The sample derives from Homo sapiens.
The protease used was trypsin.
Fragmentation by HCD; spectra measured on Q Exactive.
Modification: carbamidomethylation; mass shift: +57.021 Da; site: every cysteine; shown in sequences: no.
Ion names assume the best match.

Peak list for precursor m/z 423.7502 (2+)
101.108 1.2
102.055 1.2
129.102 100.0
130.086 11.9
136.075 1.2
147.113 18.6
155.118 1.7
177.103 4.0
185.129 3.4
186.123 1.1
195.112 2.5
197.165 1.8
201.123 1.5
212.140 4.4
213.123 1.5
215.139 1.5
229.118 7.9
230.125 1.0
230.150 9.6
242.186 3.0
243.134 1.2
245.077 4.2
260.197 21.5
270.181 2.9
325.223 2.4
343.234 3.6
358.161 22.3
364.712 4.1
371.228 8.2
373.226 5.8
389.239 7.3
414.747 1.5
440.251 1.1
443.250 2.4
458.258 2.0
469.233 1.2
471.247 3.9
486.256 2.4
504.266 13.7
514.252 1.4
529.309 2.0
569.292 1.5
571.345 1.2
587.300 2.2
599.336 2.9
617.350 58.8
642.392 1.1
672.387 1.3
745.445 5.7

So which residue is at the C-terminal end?
K = lysine.

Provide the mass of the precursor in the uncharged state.
Result 845.486 Da; calc: (m/z − 1.00728) × 2.

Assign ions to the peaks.
101.108 [immonium K], 102.055 [immonium E], 129.102 [y1-H2O], 130.086 [y1-NH3], 147.113 [y1], 201.123 [internal-LD-CO], 212.140 [b2-H2O], 213.123 [b2-NH3], 215.139 [internal-EL-CO], 229.118 [internal-LD], 230.150 [b2], 242.186 [y2-H2O], 243.134 [internal-EL], 245.077 [internal-DE], 260.197 [y2], 325.223 [b3-H2O], 343.234 [b3], 358.161 [internal-LDE], 364.712 [y6-NH3^2], 371.228 [y3-H2O], 373.226 [y6^2], 389.239 [y3], 414.747 [p-H2O^2], 440.251 [b4-H2O], 458.258 [b4], 471.247 [internal-LDEL], 486.256 [y4-H2O], 504.266 [y4], 569.292 [b5-H2O], 587.300 [b5], 599.336 [y5-H2O], 617.350 [y5], 745.445 [y6]

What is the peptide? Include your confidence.
TKLDELK
Reliability: 0.99